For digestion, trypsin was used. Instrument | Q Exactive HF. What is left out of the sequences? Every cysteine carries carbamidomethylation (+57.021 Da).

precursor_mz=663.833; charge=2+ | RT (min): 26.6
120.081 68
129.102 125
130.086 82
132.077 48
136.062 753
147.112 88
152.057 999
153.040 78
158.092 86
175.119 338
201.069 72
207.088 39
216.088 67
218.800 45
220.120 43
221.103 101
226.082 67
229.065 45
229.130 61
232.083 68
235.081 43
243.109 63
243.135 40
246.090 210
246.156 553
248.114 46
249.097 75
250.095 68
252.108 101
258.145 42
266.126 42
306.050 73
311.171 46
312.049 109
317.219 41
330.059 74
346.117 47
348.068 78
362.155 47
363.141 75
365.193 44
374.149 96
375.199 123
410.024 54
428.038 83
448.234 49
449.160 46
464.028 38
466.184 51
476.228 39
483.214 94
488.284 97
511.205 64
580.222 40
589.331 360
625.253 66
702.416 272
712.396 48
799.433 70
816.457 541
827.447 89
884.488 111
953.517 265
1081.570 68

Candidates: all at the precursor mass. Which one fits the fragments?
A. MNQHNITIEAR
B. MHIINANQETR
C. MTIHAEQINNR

A (MNQHNITIEAR). The b and y ion matches total 13 for A, 1 for B and 1 for C.

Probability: 0.99
Annotated peaks: 246.16 -> y2 | 816.46 -> y7 | 589.33 -> y5 | 175.12 -> y1 | 702.42 -> y6 | 953.52 -> y8 | 246.09 -> b2 | 375.20 -> y3 | 252.11 -> int(HN) | 488.28 -> y4 | 374.15 -> b3 | 483.21 -> a4 | 158.09 -> y1-NH3 | 799.43 -> y7-NH3 | 1081.57 -> y9 | 625.25 -> b5 | 511.21 -> b4 | 243.11 -> int(NQ) | 229.13 -> y2-NH3 | 229.07 -> b2-NH3 | 365.19 -> int(HNI) | 266.13 -> int(QH) | 243.14 -> int(IE)